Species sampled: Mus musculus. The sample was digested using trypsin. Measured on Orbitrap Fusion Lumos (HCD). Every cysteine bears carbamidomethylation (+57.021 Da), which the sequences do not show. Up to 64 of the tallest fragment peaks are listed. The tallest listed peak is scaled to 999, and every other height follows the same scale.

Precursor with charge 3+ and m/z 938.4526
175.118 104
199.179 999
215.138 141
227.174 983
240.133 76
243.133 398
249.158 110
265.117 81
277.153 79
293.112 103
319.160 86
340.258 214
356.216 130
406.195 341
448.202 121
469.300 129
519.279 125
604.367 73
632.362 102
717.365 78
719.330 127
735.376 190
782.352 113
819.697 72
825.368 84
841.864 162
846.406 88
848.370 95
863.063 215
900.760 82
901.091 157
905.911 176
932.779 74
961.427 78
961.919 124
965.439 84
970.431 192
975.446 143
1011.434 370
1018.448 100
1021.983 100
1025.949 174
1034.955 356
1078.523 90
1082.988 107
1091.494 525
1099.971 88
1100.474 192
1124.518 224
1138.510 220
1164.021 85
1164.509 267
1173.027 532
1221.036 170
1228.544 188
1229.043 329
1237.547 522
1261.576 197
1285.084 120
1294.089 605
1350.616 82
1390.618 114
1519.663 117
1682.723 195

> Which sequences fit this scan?
LLLEYLEEKYEEHLYERDEGDK [confident]

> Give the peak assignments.
199.179 (a2) | 215.138 (internal LE-CO) | 227.174 (b2) | 243.133 (internal LE) | 249.158 (internal YL-CO) | 265.117 (internal EY-CO) | 277.153 (internal YL) | 293.112 (internal EY) | 319.160 (y3) | 340.258 (b3) | 356.216 (internal LLE) | 406.195 (internal LEY) | 448.202 (y4) | 469.300 (b4) | 519.279 (internal LLEY) | 604.367 (a5) | 632.362 (b5) | 719.330 (y6) | 825.368 (y19+++) | 841.864 (y13++) | 848.370 (y7) | 863.063 (y20+++) | 900.760 (y21+++) | 901.091 (y21+++ 13C) | 905.911 (y14++) | 932.779 (prec-NH3+++) | 961.427 (y15-H2O++) | 961.919 (y15-NH3++) | 970.431 (y15++) | 1011.434 (y8) | 1025.949 (y16-H2O++) | 1034.955 (y16++) | 1082.988 (y17-NH3++) | 1091.494 (y17++) | 1124.518 (y9) | 1164.021 (y18-H2O++) | 1164.509 (y18-NH3++) | 1173.027 (y18++) | 1228.544 (y19-H2O++) | 1229.043 (y19-NH3++) | 1237.547 (y19++) | 1261.576 (y10) | 1285.084 (y20-H2O++) | 1294.089 (y20++) | 1390.618 (y11) | 1519.663 (y12) | 1682.723 (y13)